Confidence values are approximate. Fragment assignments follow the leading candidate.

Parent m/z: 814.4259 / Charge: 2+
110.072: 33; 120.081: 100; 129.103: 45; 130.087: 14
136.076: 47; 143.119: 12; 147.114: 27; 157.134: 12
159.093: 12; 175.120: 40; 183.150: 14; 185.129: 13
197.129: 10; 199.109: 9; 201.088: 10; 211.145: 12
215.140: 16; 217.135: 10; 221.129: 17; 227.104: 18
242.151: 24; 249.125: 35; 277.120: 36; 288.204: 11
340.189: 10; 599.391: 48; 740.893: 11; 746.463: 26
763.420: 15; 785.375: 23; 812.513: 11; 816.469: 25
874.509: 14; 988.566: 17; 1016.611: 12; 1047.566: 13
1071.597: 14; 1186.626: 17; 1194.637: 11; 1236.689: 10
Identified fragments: {"imm F": 120.08, "imm Y": 136.08, "y1-H2O": 129.10, "y1": 147.11, "y1-NH3": 130.09, "y10": 1016.61, "y14²⁺": 740.89, "y12": 1236.69, "a2": 217.14}
Peptide: FPM(+15.99)GYSVEIASLGLK
Conf.: 0.90
PTMs: oxidation on M3
Chemical formula: C75H118N16O22S
Matched intensity: 32%
Neutral mass: 1626.837 Da

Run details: Enzymatic digestion was performed using trypsin. The experiment used HCD for fragmentation.